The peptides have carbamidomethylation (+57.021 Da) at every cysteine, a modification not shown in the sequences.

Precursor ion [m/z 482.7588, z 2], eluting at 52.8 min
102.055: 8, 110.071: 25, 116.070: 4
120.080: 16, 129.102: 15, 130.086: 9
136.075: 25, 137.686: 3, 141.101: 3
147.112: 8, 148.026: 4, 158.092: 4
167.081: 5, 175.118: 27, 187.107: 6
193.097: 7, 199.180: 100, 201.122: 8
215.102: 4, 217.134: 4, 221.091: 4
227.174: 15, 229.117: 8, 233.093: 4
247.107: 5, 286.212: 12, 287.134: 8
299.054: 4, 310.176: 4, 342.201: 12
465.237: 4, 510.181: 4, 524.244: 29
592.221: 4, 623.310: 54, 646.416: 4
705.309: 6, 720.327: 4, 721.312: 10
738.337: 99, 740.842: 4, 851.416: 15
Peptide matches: {"IIDVGYER": "99%"}
PTMs: none; Chemical formula: C43H69N11O14; Precursor error: +0.5 ppm; Intensity explained: 75%; Bond coverage: 5 of 7; Neutral mass: 963.503 Da; Order not fixed by the main ion series: G5-E7
Fragment assignments: 102.055 is immonium E, 136.075 is immonium Y, 158.092 is y1-NH3, 175.118 is y1, 187.107 is internal DV-CO, 193.097 is internal GY-CO, 199.180 is a2, 201.122 is internal ID-CO, 215.102 is internal DV, 221.091 is internal GY, 227.174 is b2, 229.117 is internal ID, 287.134 is y2-NH3, 342.201 is b3, 524.244 is y4, 623.310 is y5, 720.327 is y6-H2O, 721.312 is y6-NH3, 738.337 is y6, 851.416 is y7

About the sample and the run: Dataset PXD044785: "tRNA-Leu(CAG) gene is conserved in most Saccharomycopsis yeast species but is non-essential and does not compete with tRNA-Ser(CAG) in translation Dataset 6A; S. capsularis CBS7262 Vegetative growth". The biological source of the sample is Saccharomycopsis capsularis. Experimental condition: strain: CBS7262; material: cells; time: vegetative growth, 3 days; medium: YPD agar. The protein sample was treated with trypsin for digestion. Fragmentation by HCD; spectra measured on Q Exactive.